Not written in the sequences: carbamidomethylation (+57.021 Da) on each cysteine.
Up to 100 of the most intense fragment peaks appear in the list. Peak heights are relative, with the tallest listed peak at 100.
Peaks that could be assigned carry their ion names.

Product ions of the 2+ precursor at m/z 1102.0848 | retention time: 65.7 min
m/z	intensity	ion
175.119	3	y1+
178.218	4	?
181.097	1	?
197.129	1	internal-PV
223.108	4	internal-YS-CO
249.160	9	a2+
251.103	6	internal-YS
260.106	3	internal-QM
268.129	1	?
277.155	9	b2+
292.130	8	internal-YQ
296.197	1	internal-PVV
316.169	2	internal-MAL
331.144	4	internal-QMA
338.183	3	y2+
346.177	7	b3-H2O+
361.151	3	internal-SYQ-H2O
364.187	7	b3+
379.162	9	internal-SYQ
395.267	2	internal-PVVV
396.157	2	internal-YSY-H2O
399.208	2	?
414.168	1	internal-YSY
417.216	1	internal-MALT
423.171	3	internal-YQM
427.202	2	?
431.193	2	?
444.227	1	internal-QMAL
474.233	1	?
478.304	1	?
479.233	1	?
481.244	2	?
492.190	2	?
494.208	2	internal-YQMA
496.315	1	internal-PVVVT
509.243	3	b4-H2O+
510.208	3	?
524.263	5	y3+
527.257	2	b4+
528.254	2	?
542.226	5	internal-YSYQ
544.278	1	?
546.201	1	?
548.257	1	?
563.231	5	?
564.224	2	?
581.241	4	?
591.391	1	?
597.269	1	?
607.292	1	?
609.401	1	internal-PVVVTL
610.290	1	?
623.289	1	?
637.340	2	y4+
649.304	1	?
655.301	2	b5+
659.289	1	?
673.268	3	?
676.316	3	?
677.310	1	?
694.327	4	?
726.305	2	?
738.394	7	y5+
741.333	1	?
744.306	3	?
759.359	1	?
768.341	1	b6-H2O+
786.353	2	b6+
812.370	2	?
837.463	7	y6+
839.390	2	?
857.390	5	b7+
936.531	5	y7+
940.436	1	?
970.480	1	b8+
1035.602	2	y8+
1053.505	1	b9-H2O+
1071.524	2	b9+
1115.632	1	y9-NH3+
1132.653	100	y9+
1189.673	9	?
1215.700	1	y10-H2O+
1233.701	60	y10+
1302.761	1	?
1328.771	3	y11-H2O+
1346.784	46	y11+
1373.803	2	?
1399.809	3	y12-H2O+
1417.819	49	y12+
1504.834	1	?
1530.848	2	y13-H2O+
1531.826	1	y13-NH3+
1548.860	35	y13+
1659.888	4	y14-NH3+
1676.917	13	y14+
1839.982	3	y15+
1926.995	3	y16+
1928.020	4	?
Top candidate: IYSYQMALTPVVVTLWYR
Confidence in the match: 0.99
Other candidates: none found
Error: +0.1 ppm
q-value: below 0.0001
Organism: Homo sapiens
Measured neutral mass: 2202.155 Da
Order taken from the database: I1-Y2

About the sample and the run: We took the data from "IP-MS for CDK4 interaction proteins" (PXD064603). The material is from Homo sapiens. Recorded for this sample: strain: HEK-293T; material: cells; genotype: Flag-CDK4 overexpression; treatment: anti-Flag immunoprecipitation; time: 48 h after transfection; extract: Flag M2-agarose pull-down, SDS-PAGE. Enzyme: trypsin. The fragmentation method was HCD, and the measurements were made on Orbitrap Fusion Lumos.